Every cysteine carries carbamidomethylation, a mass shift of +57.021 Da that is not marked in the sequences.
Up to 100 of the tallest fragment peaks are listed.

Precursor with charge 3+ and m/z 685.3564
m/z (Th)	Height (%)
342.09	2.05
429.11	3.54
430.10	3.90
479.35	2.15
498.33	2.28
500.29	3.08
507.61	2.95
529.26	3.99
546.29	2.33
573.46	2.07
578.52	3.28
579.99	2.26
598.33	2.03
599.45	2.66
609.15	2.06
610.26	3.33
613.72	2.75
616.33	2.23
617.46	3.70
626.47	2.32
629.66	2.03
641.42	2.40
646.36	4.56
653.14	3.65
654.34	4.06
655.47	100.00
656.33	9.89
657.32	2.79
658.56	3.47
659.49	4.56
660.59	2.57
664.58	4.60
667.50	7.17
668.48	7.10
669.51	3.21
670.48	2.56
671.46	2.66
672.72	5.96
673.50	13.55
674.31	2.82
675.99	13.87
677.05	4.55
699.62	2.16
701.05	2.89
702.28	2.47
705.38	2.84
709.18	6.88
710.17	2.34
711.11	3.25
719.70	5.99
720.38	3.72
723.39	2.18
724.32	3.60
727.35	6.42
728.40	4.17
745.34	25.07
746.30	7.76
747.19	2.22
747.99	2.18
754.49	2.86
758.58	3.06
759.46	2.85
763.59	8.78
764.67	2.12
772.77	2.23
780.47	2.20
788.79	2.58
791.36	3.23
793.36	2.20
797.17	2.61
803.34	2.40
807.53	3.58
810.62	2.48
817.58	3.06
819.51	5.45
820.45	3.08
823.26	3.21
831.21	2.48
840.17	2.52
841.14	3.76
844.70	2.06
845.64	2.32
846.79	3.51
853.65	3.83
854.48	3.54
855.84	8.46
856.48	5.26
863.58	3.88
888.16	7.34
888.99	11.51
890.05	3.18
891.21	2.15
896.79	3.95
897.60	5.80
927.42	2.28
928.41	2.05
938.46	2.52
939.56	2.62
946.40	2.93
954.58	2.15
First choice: GGLTSLSEPPTGPGFGVRPDL, probability 99%
Molecular formula: C91H144N24O30; Theoretical neutral mass: 2053.0480 Da
Labelled peaks:
- y4, 500.29
- b6, 529.26
- b7, 616.33
- y13++, 655.47
- b8, 745.34
- b8 isotope, 746.30
- y15++, 763.59
- b18++, 855.84

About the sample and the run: Taxon: Magallana gigas. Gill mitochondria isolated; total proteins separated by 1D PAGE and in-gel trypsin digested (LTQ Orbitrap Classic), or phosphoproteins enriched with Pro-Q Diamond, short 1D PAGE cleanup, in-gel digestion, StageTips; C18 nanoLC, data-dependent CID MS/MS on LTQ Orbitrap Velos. Recorded for this sample: material: gill mitochondria; extract: phosphoprotein-enriched mitochondrial proteins. Protease for the digest: trypsin. Fragmentation: CID. Fragments were measured at unit resolution, so match them within 0.5 m/z.